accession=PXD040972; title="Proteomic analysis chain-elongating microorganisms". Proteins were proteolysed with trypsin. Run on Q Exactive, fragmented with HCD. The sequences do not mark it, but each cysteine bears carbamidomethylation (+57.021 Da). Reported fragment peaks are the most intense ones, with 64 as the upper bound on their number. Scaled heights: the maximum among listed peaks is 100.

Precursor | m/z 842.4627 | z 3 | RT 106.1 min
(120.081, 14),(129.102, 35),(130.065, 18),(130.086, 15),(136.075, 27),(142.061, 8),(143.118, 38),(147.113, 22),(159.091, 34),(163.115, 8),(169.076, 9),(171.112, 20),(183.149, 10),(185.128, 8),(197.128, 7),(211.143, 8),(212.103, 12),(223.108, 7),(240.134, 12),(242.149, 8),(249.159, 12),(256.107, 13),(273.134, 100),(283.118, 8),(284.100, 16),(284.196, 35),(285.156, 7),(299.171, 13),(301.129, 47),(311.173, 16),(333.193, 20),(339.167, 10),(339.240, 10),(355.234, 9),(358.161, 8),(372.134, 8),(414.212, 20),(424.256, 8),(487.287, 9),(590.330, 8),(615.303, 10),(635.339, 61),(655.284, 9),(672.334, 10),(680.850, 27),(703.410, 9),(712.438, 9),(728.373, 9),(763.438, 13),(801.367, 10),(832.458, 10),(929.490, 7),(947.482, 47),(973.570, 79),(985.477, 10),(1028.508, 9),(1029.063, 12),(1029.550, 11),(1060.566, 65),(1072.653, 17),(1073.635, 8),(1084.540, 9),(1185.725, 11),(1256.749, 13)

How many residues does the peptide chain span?
The peptide is 23 residues long.

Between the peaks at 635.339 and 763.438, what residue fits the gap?
Peak-to-peak difference 128.099; matches lysine (K), residue mass 128.095.

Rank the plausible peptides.
- GIIANPNCSTIQALVPIKPLYDK - 0.99

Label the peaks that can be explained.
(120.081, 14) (unknown),(129.102, 35) (y1-H2O),(130.065, 18) (unknown),(130.086, 15) (y1-NH3),(136.075, 27) (immonium Y),(142.061, 8) (unknown),(143.118, 38) (a2),(147.113, 22) (y1),(159.091, 34) (unknown),(163.115, 8) (unknown),(169.076, 9) (unknown),(171.112, 20) (b2),(183.149, 10) (unknown),(185.128, 8) (unknown),(197.128, 7) (unknown),(211.143, 8) (unknown),(212.103, 12) (unknown),(223.108, 7) (unknown),(240.134, 12) (unknown),(242.149, 8) (unknown),(249.159, 12) (unknown),(256.107, 13) (unknown),(273.134, 100) (unknown),(283.118, 8) (unknown),(284.100, 16) (unknown),(284.196, 35) (b3),(285.156, 7) (unknown),(299.171, 13) (IAN internal),(301.129, 47) (unknown),(311.173, 16) (unknown),(333.193, 20) (unknown),(339.167, 10) (unknown),(339.240, 10) (PIK internal),(355.234, 9) (b4),(358.161, 8) (unknown),(372.134, 8) (PNC internal),(414.212, 20) (unknown),(424.256, 8) (unknown),(487.287, 9) (y8^2+),(590.330, 8) (unknown),(615.303, 10) (unknown),(635.339, 61) (y5),(655.284, 9) (unknown),(672.334, 10) (unknown),(680.850, 27) (unknown),(703.410, 9) (unknown),(712.438, 9) (PIKPLY internal),(728.373, 9) (unknown),(763.438, 13) (y6),(801.367, 10) (unknown),(832.458, 10) (unknown),(929.490, 7) (unknown),(947.482, 47) (unknown),(973.570, 79) (y8),(985.477, 10) (unknown),(1028.508, 9) (unknown),(1029.063, 12) (y18^2+),(1029.550, 11) (unknown),(1060.566, 65) (unknown),(1072.653, 17) (unknown),(1073.635, 8) (unknown),(1084.540, 9) (unknown),(1185.725, 11) (y10),(1256.749, 13) (y11)